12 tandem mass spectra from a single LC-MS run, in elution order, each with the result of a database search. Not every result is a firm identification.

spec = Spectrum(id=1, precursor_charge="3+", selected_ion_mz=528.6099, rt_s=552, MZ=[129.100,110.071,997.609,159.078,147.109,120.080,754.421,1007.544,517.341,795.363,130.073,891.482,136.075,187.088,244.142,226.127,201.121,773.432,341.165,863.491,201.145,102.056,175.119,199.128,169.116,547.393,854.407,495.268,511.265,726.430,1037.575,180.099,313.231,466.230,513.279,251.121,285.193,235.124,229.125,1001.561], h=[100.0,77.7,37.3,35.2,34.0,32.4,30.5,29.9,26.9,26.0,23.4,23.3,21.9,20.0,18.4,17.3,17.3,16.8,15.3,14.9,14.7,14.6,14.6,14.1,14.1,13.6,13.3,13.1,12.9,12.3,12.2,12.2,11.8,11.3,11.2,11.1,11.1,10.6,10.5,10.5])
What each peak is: y4 = 513.279 | y6 = 773.432 | y8 = 1007.544 | y3-NH3++ = 180.099 | y4-H2O = 495.268 | a2 = 159.078 | immonium H = 110.071 | immonium F = 120.080
Proposed peptides:
1) DANKFPHFIHTQK with an M+1 precursor, more likely than not

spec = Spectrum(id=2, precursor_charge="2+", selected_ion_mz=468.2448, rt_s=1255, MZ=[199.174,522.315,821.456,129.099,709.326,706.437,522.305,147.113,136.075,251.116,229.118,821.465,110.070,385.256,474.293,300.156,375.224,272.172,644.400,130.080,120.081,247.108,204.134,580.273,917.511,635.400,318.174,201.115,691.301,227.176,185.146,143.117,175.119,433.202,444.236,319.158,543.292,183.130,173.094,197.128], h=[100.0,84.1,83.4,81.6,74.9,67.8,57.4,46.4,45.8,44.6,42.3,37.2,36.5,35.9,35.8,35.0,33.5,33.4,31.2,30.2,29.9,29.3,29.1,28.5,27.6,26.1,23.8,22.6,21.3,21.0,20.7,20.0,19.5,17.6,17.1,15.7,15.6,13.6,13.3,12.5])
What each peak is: y1 = 147.113 | y2 = 204.134 | y3 = 319.158 | y4 = 433.202 | y5 = 580.273 | y6 = 709.326 | b2 = 227.176 | y6-H2O = 691.301 | immonium F = 120.081
Proposed peptides:
1) LLEFNN(+0.98)GK, highly likely
2) LLEFN(+0.98)NGK, less likely

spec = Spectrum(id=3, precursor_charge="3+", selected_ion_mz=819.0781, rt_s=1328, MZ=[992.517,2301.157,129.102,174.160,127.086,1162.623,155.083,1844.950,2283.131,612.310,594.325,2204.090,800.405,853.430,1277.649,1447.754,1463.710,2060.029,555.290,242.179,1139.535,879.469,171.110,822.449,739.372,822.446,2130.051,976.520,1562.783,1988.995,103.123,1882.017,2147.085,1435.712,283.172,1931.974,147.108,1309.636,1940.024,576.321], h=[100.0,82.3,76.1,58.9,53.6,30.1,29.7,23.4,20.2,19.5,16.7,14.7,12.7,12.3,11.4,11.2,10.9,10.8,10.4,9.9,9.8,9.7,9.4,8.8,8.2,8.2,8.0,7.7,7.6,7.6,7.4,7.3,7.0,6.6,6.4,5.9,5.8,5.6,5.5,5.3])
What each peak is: y23 = 2147.085 | y24 = 2204.090 | y25 = 2301.157 | b2 = 155.083 | b17++ = 800.405 | y1-H2O = 129.102 | y13-NH3 = 1139.535 | y23-NH3 = 2130.051 | y25-H2O = 2283.131 | a2 = 127.086
Proposed peptides:
1) GPPGEIGAKGSKGYQGN(+0.98)SGAPGSPGVK, about even

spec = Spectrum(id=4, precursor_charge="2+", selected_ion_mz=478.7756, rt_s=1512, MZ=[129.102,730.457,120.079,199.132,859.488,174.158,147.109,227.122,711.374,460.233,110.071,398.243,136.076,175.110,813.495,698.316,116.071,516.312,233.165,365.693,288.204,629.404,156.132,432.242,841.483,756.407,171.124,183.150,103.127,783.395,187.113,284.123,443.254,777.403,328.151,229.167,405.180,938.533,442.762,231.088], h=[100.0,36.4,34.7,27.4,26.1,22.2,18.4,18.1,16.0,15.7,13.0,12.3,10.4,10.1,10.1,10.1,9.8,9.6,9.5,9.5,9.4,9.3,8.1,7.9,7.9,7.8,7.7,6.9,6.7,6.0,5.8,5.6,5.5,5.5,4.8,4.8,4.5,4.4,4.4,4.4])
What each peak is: y2 = 288.204 | y4 = 516.312 | y5 = 629.404 | y6 = 730.457 | y7 = 859.488 | b3 = 328.151 | y7-H2O = 841.483
Proposed peptides:
1) PETLVELR, almost certain

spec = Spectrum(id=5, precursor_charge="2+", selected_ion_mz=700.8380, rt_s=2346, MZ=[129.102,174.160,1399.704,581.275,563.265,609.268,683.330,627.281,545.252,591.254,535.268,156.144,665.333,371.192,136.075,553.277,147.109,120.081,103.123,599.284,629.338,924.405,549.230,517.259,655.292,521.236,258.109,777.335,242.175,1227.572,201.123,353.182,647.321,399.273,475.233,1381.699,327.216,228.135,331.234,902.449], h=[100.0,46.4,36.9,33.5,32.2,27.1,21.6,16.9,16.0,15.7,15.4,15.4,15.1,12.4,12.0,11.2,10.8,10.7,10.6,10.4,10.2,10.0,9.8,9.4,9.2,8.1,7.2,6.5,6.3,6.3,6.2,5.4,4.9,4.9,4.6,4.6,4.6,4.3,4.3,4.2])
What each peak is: y8 = 777.335 | y9 = 924.405 | b2 = 201.123 | y1-H2O = 129.102 | immonium F = 120.081 | immonium Y = 136.075
Proposed peptides:
1) SIYLFTGNDAN(+0.98)GK, about even
2) SIYLFTGN(+0.98)DANGK, less likely

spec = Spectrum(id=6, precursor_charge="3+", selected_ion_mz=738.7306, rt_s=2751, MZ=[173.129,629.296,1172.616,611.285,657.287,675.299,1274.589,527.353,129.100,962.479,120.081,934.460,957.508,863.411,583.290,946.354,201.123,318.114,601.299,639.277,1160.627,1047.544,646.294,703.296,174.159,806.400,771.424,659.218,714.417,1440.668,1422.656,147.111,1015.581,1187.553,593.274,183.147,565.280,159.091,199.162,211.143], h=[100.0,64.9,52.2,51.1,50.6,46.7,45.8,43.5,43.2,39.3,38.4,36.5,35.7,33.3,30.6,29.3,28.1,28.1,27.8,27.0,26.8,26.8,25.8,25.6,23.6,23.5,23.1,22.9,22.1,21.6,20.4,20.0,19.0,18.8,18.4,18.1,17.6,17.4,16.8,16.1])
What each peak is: y1 = 147.111 | y7 = 714.417 | y10 = 1015.581
Proposed peptides:
1) ILAGESDQLGDVSTLSNPGIVK with an M+1 precursor, about even

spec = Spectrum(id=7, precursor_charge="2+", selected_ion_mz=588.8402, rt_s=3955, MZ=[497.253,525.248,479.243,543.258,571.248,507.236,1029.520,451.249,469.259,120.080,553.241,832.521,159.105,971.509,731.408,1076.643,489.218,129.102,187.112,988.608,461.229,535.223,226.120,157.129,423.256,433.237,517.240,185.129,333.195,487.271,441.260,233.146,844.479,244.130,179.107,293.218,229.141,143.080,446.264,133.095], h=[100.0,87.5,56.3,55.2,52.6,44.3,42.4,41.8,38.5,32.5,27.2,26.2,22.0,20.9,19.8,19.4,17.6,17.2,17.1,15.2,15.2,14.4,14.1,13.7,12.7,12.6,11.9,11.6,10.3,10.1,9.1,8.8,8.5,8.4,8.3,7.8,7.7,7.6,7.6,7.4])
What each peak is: y4 = 446.264 | y6 = 731.408 | y7 = 844.479 | b2 = 185.129 | y1-H2O = 129.102 | y8-H2O++ = 487.271 | immonium F = 120.080
Proposed peptides:
1) LAFLWVEVAK with an M+1 precursor, about even

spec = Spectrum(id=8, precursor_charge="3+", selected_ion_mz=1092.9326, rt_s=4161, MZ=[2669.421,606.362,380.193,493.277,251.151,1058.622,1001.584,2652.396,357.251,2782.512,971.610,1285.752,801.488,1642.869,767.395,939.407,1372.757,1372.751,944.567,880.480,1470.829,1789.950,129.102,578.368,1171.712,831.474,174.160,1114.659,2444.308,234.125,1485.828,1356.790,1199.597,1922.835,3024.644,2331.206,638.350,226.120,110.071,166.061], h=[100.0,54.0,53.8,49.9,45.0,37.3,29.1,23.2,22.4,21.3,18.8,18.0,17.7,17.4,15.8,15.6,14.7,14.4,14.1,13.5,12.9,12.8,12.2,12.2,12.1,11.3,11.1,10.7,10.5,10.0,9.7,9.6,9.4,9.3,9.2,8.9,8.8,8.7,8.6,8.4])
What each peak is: y3 = 357.251 | y7 = 801.488 | y10 = 1058.622 | y11 = 1171.712 | y12 = 1285.752 | y13 = 1356.790 | y14 = 1470.829 | y16 = 1642.869 | y17 = 1789.950 | y22 = 2331.206 | y23 = 2444.308 | y25 = 2669.421 | y26 = 2782.512 | y28 = 3024.644 | b2 = 251.151 | b3 = 380.193 | b4 = 493.277 | b5 = 606.362 | b7 = 831.474 | b8 = 944.567 | b9 = 1001.584 | b10 = 1114.659 | b12 = 1372.751 | b13 = 1485.828 | y1-H2O = 129.102 | y25-NH3 = 2652.396 | a5 = 578.368 | int. PQ = 226.120 | int. PQLGIE = 638.350 | immonium H = 110.071
Proposed peptides:
1) LHEILPQLGIEEIFGDNANLSGITNTKPLK with an M+2 precursor, almost certain

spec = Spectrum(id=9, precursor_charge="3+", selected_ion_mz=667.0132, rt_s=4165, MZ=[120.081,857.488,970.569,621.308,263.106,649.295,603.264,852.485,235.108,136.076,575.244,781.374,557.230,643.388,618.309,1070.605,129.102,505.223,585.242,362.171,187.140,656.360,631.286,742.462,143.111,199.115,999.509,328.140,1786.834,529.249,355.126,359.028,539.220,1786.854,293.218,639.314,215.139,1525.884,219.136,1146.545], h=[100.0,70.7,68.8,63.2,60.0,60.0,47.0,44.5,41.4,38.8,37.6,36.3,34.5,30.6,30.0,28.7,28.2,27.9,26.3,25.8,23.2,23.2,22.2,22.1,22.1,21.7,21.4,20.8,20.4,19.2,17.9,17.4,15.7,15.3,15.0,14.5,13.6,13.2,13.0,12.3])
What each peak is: y5 = 505.223 | y6 = 618.309 | y7 = 781.374 | y10 = 1146.545 | b6 = 656.360 | b8 = 852.485 | y1-H2O = 129.102 | precursor++ = 999.509 | immonium F = 120.081 | immonium Y = 136.076
Proposed peptides:
1) KGLLDEPVFAFYLGDADK with an M+1 precursor, highly likely

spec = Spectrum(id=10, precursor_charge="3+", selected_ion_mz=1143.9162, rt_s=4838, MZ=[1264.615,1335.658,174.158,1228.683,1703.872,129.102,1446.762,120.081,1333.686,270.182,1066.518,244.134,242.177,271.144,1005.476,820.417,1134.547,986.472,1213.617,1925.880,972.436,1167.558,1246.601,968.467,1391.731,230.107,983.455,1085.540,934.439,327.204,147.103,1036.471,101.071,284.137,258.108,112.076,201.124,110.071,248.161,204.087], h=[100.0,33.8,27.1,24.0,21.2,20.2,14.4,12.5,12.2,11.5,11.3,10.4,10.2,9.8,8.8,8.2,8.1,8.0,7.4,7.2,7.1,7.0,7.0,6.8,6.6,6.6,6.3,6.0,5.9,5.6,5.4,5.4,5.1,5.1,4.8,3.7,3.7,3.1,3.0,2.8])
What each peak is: y2 = 248.161 | y11 = 1228.683 | y12 = 1391.731 | y23++ = 1335.658 | b9 = 986.472 | b10 = 1085.540 | y1-H2O = 129.102 | b9-H2O = 968.467 | a1 = 101.071 | immonium F = 120.081
Proposed peptides:
1) QTLLATENDVQFVQLGDYYPDNDSILLITK with an M+3 precursor, about even

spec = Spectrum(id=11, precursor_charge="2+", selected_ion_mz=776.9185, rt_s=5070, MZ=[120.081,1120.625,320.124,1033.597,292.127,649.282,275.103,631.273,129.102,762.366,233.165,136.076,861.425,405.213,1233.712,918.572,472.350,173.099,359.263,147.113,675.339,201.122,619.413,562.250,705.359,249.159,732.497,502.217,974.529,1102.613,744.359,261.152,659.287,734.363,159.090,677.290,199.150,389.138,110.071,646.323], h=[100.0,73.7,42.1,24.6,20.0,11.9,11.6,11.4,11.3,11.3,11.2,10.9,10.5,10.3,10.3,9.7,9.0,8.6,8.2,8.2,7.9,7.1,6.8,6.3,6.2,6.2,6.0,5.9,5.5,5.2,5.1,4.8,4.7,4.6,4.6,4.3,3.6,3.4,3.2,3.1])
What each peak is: y1 = 147.113 | y3 = 359.263 | y4 = 472.350 | y5 = 619.413 | y6 = 732.497 | y8 = 918.572 | y9 = 1033.597 | y10 = 1120.625 | y11 = 1233.712 | b3 = 320.124 | y1-H2O = 129.102 | y10-H2O = 1102.613 | a3 = 292.127 | int. IS = 201.122 | int. GFIS = 405.213 | immonium F = 120.081
Proposed peptides:
1) DGFISN(+0.98)GELFIVLK, almost certain

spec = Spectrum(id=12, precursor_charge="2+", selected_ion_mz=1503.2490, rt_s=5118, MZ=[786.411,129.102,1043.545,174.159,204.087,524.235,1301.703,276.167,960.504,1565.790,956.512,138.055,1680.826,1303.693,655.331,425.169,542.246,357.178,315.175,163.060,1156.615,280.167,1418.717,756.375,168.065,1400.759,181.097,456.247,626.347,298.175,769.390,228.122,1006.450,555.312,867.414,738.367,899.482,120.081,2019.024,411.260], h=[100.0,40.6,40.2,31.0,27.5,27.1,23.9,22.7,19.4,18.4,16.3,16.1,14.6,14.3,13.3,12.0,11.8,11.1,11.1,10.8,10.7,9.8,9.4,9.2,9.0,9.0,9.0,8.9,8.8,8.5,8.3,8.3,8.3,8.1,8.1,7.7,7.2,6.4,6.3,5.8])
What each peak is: y2 = 276.167 | y7 = 786.411 | y8 = 899.482 | y9 = 956.512 | y10 = 1043.545 | y11 = 1156.615 | y12 = 1303.693 | y13 = 1418.717 | y14 = 1565.790 | y15 = 1680.826 | y19 = 2019.024 | b5 = 542.246 | b6 = 655.331 | b7 = 756.375 | y7-NH3 = 769.390 | b4-H2O = 425.169 | b5-H2O = 524.235 | b7-H2O = 738.367 | b8-H2O = 867.414 | int. PTV-H2O = 280.167 | int. PTV = 298.175 | int. PTVL = 411.260 | immonium F = 120.081
Proposed peptides:
1) DEPTVLTETGPALDFDFISGLPANLDTR with an M+1 precursor, almost certain

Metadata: The peptides result from digestion with trypsin.